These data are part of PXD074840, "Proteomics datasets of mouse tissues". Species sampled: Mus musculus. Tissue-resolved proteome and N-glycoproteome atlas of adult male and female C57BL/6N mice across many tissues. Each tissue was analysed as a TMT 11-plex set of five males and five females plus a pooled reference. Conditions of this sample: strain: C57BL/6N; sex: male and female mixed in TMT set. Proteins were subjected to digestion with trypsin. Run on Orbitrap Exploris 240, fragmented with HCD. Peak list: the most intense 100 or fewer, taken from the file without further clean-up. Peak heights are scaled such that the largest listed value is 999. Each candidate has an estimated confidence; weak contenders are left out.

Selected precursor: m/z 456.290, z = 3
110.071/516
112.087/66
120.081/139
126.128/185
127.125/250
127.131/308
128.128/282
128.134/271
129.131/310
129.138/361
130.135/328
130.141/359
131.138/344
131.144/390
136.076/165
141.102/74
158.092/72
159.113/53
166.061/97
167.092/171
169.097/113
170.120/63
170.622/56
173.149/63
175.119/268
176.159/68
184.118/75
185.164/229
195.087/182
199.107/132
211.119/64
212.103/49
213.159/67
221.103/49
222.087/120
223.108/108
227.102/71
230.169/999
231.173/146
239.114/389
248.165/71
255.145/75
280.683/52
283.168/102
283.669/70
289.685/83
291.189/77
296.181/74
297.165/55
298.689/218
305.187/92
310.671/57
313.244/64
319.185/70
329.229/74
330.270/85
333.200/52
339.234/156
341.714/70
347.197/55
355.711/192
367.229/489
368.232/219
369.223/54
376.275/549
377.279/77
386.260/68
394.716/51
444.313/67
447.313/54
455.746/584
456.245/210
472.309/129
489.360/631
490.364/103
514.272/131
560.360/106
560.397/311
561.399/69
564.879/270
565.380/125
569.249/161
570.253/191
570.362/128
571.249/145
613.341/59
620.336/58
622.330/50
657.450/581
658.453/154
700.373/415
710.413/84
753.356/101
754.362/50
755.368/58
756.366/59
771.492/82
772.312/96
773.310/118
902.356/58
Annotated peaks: 376.275 y1 +K(tmt); 489.360 y2 +L; 560.397 y3 +A; 657.450 y4 +P; 329.229 y4^2+; 771.492 y5 +N; 564.879 y6^2+ +K(tmt); 239.114 b2 +TH; 298.689 b3^2+ +K(tmt); 710.413 b4 +N; 355.711 b4^2+; 221.103 b2-H2O; 289.685 b3-H2O^2+; 347.197 b4-NH3^2+; 211.119 a2; 110.071 H immonium; 230.169 tag ion; 126.128 tag reporter; 127.125 tag reporter; 127.131 tag reporter; 128.128 tag reporter; 128.134 tag reporter; 129.131 tag reporter; 129.138 tag reporter; 130.135 tag reporter; 130.141 tag reporter; 131.138 tag reporter; 131.144 tag reporter; 231.173 tag ion M+1; 377.279 y1 M+1; 490.364 y2 M+1; 561.399 y3 M+1; 565.380 y6^2+ M+1; 658.453 y4 M+1
Possible identities:
1. THK(tmt)NPALK(tmt): 0.99
PTMs: a TMT 6/10/11-plex tag on K3 and a TMT 6/10/11-plex tag on K8 | Calculated mass: 1365.8498 Da | Matched intensity: 55% | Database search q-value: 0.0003 | Observed mass: 1365.848 Da | Order taken from the database: T1-H2